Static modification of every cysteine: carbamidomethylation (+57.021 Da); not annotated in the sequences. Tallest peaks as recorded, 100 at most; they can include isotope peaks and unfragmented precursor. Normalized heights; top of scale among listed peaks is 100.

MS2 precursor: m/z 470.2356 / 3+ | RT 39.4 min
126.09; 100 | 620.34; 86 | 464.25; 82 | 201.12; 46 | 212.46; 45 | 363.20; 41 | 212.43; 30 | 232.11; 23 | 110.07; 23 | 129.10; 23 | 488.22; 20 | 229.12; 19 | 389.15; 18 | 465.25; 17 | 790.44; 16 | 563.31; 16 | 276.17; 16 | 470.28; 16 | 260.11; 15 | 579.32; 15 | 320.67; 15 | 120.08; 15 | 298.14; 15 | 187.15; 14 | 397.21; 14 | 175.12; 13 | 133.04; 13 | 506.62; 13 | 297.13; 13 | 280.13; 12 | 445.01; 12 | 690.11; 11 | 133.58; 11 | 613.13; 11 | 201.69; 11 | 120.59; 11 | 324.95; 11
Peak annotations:
y1 +R 175.12
y2 +T 276.17
y3 +S 363.20
y4 +T 464.25
y5 +V 563.31
y6 +G 620.34
y7 +K(ac) 790.44
b2 +VE 229.12
b3 +C 389.15
b4 +V 488.22
a2 201.12
CV-CO internal 232.11
CV internal 260.11
imm(K(ac)-NH3) 126.09
imm(C(cam)) 133.04
Rank 1: VECVMK(ac)GVTSTR
Estimated confidence: near certain
PTMs: acetylation on K6; Chemical formula: C57H101N17O20S2; Precursor error: -0.0 ppm; Protein: Fatty acid-binding protein, adipocyte (FABP4, P15090); Organism: Homo sapiens; Observed mass: 1407.685 Da; Stretches of unproven order: V1-E2

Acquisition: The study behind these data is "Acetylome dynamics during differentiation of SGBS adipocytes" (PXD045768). The sample was sourced from Homo sapiens. Conditions of this sample: strain: SGBS; material: differentiating adipocytes (cells); treatment: adipogenic differentiation; extract: acetyl-lysine immunoaffinity enriched peptides. Proteolytic enzyme: trypsin. What were the spectra measured on? Q Exactive HF.